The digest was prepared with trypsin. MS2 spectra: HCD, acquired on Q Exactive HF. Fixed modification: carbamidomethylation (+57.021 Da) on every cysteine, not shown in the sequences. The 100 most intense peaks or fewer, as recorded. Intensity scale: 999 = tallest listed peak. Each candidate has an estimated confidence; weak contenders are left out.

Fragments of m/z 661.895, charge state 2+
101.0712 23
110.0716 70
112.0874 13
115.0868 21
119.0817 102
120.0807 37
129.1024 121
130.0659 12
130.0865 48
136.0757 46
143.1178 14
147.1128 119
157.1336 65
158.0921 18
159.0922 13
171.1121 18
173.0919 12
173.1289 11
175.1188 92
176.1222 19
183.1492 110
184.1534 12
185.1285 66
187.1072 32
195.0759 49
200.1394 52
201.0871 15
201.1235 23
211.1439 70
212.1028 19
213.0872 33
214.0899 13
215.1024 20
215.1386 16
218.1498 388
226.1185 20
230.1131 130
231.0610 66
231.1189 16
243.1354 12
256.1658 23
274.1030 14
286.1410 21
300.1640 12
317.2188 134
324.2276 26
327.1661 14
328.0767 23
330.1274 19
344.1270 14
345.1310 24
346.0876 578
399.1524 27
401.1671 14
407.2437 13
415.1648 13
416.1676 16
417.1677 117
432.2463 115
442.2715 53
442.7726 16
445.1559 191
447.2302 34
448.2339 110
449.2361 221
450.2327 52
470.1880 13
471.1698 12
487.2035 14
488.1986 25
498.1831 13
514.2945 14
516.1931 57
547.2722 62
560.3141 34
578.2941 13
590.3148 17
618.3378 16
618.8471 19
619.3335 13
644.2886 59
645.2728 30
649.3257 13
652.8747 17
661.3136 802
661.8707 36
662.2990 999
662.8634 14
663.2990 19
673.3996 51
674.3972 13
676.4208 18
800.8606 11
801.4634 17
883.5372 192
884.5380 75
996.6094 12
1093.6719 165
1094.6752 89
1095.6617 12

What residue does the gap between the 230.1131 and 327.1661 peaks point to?
Difference 97.0530, in line with proline (P) (residue mass 97.0528).

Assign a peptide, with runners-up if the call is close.
TQPLPILITGGGR
Conf.: confident

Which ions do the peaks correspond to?
101.07 = Imm-Q; 112.09 = Imm-R-NH3; 158.09 = y_1-NH3+; 175.12 = y_1+; 176.12 = y_1+ 13C; 212.10 = b_2-H2O+; 213.09 = b_2-NH3+; 230.11 = b_2+; 231.12 = b_2+ 13C; 327.17 = b_3+; 442.27 = y_9++; 442.77 = y_9++ 13C; 447.23 = y_5+; 560.31 = y_6+; 673.40 = y_7+; 674.40 = y_7+ 13C; 883.54 = y_9+; 884.54 = y_9+ 13C; 1093.67 = y_11+; 1094.68 = y_11+ 13C

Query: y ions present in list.
y1, y5, y6, y7, y9 and y11.

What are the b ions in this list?
b2 and b3.